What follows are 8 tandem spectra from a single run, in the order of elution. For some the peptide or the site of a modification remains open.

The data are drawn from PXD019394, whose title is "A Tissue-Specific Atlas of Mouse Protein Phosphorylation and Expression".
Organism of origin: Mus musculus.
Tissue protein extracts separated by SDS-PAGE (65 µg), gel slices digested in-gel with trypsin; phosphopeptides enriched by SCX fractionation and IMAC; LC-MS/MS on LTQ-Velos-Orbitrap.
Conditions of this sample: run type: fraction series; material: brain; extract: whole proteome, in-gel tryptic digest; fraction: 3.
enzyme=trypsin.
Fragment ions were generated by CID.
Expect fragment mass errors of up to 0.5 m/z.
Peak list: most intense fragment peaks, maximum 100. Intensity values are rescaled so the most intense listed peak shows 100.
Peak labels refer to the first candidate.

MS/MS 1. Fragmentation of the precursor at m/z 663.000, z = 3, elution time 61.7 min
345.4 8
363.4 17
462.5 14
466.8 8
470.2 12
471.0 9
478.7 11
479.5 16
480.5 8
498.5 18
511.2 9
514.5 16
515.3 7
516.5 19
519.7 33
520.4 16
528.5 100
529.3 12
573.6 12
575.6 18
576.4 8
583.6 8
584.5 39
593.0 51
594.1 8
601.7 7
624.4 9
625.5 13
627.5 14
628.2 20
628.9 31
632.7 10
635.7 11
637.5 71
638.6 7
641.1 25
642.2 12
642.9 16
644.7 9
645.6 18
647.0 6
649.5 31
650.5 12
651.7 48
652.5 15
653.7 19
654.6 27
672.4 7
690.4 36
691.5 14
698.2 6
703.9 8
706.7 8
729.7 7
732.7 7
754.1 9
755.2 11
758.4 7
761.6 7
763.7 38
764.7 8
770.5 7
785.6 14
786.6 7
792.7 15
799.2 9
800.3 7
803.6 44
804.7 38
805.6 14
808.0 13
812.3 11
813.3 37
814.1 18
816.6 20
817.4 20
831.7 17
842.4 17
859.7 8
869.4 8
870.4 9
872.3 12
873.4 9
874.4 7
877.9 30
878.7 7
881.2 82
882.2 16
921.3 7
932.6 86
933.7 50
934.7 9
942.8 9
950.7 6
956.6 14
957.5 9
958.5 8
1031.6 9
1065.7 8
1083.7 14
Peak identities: 363.4 y_3, 462.5 y_4, 575.6 y_5, 690.4 y_6, 803.6 y_7, 932.6 y_8, 1031.6 y_9, 516.5 y_9++, 573.6 y_10++, 950.7 y_17++, 842.4 b_8, 956.6 b_9, 478.7 b_9++, 528.5 b_10++, 593.0 b_11++, 649.5 b_12++, 763.7 b_14++, 813.3 b_15++, 877.9 b_16++, 921.3 b_17++, 345.4 y_3-H2O, 785.6 b_7 or y_7-H2O, 691.5 y_6 13C, 933.7 y_8 13C, 957.5 b_9 13C
Shortlist:
* SHFADNLGNVEIDLVESK 99%

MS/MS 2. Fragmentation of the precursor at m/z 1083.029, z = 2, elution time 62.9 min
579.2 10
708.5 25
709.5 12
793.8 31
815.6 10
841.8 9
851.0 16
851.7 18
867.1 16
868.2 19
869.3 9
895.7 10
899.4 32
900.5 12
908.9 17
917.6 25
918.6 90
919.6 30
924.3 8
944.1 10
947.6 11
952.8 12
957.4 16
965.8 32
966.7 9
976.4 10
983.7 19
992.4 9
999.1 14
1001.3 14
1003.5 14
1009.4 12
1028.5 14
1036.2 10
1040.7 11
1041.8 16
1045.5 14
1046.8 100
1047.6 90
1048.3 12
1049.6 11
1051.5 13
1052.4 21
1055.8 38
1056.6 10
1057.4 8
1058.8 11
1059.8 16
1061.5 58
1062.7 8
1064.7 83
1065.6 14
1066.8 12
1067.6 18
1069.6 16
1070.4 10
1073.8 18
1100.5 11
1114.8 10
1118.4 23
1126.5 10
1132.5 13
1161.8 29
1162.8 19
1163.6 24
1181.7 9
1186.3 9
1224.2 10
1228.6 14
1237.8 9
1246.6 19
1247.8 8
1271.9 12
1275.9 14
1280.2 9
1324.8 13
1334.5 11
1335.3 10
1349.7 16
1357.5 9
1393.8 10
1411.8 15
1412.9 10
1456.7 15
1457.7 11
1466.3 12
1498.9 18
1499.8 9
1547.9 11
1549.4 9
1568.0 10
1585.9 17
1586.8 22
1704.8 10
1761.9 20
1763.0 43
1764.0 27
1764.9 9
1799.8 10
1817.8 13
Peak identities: 708.5 y_6, 918.6 y_8, 1046.8 y_9, 1161.8 y_10, 1324.8 y_11, 1411.8 y_12, 1498.9 y_13, 1585.9 y_14, 793.8 y_14++, 851.0 y_15++, 965.8 y_17++, 579.2 b_5, 1003.5 b_9, 1118.4 b_10, 1246.6 b_11, 1456.7 b_13, 1704.8 b_15, 1393.8 y_12-H2O, 1100.5 b_10-H2O, 1228.6 b_11-H2O, 1799.8 b_16-H2O, 1073.8 prec-H2O++, 709.5 y_6 13C, 919.6 y_8 13C, 1162.8 y_10 13C, 1247.8 b_11 13C, 1412.9 y_12 13C, 1457.7 b_13 13C, 1499.8 y_13 13C
Shortlist:
* FSNDDSSSYDKPITFLSLK as its M+1 isotope 99%

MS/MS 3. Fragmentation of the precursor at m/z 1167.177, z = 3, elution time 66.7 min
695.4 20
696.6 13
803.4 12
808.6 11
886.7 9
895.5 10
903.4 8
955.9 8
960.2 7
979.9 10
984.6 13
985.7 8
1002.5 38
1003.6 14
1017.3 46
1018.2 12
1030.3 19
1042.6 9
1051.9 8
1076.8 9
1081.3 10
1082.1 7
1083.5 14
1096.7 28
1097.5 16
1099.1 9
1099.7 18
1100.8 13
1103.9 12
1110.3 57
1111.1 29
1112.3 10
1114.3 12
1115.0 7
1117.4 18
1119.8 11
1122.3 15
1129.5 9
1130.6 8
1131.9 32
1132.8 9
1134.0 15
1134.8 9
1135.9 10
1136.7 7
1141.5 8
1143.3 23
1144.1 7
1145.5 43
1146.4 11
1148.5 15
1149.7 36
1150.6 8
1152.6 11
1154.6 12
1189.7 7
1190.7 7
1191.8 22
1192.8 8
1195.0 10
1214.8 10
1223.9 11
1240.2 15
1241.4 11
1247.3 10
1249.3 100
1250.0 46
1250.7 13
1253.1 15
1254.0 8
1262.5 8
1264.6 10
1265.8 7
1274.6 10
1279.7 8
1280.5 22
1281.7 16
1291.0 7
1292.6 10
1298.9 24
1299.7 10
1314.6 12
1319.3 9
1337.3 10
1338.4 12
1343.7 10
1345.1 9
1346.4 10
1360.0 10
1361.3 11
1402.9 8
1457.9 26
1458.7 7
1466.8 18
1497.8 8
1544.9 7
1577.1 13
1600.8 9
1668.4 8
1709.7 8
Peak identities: 695.4 y_6, 808.6 y_7, 1042.6 y_9, 1099.7 y_10, 1214.8 y_11, 1343.7 y_12, 1017.3 y_19++, 1110.3 y_21++, 1249.3 y_23++, 903.4 b_8, 1002.5 b_9, 1117.4 b_10, 1280.5 b_11, 1466.8 b_13, 1709.7 b_16, 1262.5 b_11-H2O, 1668.4 b_31-H2O++, 1003.6 b_9 13C, 1100.8 y_10 13C, 1281.7 b_11 13C
Shortlist:
* QQESDDSLVDYGEGGEGQFN(+0.98)EDGSFIGQYTVK 65%
* QQESDDSLVDYGEGGEGQFNEDGSFIGQYTVK as its M+1 isotope 15%
* QQESDDSLVDYGEGGEGQ(+0.98)FNEDGSFIGQYTVK 5%
Either deamidation, or the instrument picked a heavier isotope.

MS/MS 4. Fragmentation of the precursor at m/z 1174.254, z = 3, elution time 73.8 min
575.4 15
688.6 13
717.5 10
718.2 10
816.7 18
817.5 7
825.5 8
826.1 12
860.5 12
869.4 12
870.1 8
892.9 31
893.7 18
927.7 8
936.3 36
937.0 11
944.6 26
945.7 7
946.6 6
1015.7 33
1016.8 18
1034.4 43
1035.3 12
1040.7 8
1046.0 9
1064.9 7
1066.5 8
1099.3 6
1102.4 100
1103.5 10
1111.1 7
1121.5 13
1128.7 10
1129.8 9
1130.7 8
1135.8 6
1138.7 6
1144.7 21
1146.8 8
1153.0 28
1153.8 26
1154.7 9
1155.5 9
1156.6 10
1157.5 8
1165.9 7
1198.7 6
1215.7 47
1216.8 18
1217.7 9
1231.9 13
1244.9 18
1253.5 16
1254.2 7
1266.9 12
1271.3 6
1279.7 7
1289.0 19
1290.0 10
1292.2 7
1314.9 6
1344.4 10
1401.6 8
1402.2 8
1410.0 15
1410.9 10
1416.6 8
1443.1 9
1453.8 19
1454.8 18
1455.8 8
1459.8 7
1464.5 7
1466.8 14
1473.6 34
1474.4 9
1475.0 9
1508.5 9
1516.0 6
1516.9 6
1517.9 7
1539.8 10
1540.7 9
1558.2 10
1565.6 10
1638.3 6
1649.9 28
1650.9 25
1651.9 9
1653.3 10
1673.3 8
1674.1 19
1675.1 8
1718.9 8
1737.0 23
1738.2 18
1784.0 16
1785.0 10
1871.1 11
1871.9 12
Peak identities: 575.4 y_5, 688.6 y_6, 816.7 y_7, 944.6 y_8, 1015.7 y_9, 1128.7 y_10, 1215.7 y_11, 1314.9 y_12, 1784.0 y_16, 892.9 y_16++, 1871.1 y_17, 936.3 y_17++, 1034.4 y_19++, 1231.9 y_23++, 1410.0 y_26++, 1539.8 y_28++, 1453.8 b_13, 1649.9 b_15, 825.5 b_15++, 1737.0 b_16, 869.4 b_16++, 1153.0 b_21++, 1253.5 b_23++, 1416.6 b_26++, 1473.6 b_27++, 1198.7 y_11-NH3, 1040.7 b_9-H2O, 1718.9 b_16-H2O, 1279.7 b_24-H2O++, 1464.5 b_27-H2O++, 1289.0 b_24++ or y_24++, 817.5 y_7 13C, 945.7 y_8 13C, 1016.8 y_9 13C, 1216.8 y_11 13C, 1454.8 b_13 13C, 1650.9 b_15 13C, 1738.2 b_16 13C, 1785.0 y_16 13C
Shortlist:
* SEPQFIQLDSHGNPVSPEDQVSLAQQISDVVR as its M+1 isotope 85%

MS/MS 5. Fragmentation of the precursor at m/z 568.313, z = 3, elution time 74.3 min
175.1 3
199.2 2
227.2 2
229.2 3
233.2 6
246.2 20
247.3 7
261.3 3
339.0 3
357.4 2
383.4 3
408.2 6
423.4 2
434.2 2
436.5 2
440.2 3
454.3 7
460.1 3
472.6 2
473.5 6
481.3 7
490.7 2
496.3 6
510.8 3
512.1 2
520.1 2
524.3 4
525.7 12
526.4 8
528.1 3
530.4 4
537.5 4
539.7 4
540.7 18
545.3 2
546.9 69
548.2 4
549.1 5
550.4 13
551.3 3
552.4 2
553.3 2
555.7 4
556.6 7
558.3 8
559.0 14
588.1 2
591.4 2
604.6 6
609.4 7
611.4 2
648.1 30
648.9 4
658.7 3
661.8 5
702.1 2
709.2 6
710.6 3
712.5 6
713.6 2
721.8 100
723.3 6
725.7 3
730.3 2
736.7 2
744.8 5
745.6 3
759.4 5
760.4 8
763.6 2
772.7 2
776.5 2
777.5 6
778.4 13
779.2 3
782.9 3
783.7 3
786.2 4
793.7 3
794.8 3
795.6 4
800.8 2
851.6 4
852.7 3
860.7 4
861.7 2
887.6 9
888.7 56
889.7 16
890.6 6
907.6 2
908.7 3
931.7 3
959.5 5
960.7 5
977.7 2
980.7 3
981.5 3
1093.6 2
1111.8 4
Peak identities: 383.4 y_3, 496.3 y_4, 609.4 y_5, 851.6 y_7, 980.7 y_8, 1093.6 y_9, 546.9 y_9++, 648.1 y_11++, 721.8 y_12++, 778.4 y_13++, 408.2 b_3, 723.3 b_6
Shortlist:
* M(+15.99)LFSN(+0.98)IEEILIVHK 85%

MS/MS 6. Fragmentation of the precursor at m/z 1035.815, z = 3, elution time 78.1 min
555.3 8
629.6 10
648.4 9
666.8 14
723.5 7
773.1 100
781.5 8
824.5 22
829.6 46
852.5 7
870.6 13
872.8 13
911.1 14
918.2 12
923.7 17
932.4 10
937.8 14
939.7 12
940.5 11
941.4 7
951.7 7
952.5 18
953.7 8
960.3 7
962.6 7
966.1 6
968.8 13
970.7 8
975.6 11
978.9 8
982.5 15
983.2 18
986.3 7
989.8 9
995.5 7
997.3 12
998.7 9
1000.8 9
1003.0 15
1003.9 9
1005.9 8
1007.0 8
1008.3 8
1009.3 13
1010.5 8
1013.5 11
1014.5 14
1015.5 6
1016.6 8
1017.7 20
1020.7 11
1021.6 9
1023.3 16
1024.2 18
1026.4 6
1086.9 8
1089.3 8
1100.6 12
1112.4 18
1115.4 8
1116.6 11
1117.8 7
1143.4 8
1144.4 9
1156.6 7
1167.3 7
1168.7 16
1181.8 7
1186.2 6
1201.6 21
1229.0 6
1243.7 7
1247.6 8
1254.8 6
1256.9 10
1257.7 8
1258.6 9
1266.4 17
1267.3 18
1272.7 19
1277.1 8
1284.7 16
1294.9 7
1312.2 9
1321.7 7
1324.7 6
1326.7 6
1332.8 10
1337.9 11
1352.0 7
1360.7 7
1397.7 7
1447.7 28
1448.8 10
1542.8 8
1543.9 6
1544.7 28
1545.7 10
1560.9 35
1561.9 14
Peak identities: 648.4 y_6, 666.8 y_12++, 1544.7 y_14, 773.1 y_14++, 911.1 y_16++, 975.6 y_17++, 1112.4 y_19++, 1168.7 y_20++, 1337.9 y_24++, 1284.7 b_12, 1447.7 b_13, 1560.9 b_14, 555.3 b_6-H2O, 1542.8 b_14-H2O, 829.6 y_15++ or b_15++, 1448.8 b_13 13C, 1543.9 b_14-H2O 13C, 1545.7 y_14 13C, 1561.9 b_14 13C
Shortlist:
* SFPVAAPVLC(+57.02)IEYIPDPEEEAEGAEESR as its M+1 isotope 90%

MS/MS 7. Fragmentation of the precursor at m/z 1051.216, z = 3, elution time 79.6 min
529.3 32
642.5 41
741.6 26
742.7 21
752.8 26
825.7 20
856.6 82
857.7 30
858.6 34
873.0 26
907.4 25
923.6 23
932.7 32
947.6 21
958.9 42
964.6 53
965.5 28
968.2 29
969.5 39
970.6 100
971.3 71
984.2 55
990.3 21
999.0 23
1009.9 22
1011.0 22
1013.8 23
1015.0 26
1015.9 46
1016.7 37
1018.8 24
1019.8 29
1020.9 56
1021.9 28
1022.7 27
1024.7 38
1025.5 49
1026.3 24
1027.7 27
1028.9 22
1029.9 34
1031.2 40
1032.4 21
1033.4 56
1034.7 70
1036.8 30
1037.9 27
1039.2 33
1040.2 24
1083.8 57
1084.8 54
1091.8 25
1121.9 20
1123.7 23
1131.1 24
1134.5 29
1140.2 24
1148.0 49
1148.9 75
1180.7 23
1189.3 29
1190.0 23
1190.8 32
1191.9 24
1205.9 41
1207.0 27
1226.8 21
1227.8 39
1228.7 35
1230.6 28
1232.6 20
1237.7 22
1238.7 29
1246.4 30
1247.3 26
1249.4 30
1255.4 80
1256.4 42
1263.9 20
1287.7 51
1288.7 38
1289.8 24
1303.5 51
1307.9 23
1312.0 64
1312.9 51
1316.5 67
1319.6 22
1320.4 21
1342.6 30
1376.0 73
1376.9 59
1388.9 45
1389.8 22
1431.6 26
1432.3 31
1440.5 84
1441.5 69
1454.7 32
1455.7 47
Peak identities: 529.3 y_4, 642.5 y_5, 741.6 y_6, 856.6 y_7, 969.5 y_8, 1083.8 y_9, 1287.7 y_11, 1388.9 y_12, 858.6 y_15++, 907.4 y_16++, 1148.9 y_21++, 1454.7 y_26++, 970.6 y_26+++, 1237.7 b_11, 825.7 b_15++, 932.7 b_17++, 1034.7 b_19++, 1091.8 b_20++, 1255.4 b_23++, 1312.0 b_24++, 1376.0 b_25++, 1440.5 b_26++, 1246.4 b_23-H2O++, 857.7 y_7 13C, 1288.7 y_11 13C, 1389.8 y_12 13C
Shortlist:
* IEPEWSITSGHTPLTITGFNLDVIQEPR as its M+1 isotope 95%

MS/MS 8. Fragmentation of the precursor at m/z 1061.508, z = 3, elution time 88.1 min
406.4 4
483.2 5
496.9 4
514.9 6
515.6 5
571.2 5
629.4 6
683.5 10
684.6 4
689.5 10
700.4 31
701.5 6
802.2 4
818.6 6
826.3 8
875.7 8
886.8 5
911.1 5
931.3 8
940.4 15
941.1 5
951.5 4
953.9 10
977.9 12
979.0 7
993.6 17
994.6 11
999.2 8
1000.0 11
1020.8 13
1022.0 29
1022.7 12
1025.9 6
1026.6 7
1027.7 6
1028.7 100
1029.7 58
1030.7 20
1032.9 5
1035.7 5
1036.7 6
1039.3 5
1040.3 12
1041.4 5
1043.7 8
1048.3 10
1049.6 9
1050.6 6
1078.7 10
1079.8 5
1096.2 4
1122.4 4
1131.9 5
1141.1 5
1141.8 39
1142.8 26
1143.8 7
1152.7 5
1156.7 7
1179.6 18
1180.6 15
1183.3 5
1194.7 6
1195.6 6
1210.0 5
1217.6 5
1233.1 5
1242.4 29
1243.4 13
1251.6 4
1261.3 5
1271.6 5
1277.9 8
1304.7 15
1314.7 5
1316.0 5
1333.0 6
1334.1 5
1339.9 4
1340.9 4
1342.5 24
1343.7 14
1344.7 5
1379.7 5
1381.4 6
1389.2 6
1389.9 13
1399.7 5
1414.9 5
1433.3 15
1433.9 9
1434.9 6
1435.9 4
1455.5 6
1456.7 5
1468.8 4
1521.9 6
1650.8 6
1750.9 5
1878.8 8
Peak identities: 406.4 y_4, 689.5 y_7, 818.6 y_8, 1028.7 y_10, 514.9 y_10++, 1141.8 y_11, 1304.7 y_12, 1433.9 y_13, 1242.4 y_22++, 1277.9 y_23++, 1342.5 y_24++, 629.4 b_6, 700.4 b_7, 993.6 b_10, 1156.7 b_11, 1271.6 b_12, 1650.8 b_15, 1878.8 b_17, 940.4 b_17++, 1183.3 b_21++, 483.2 b_5-NH3, 701.5 b_7 13C, 994.6 b_10 13C, 1029.7 y_10 13C, 1142.8 y_11 13C, 1434.9 y_13 13C
Shortlist:
* N(+0.98)GNNVEAPPVYDSYEVEYLPIEGLLSSGR 60%
* NGN(+0.98)NVEAPPVYDSYEVEYLPIEGLLSSGR 20%
* NGNN(+0.98)VEAPPVYDSYEVEYLPIEGLLSSGR 15%
The site of the modification is ambiguous.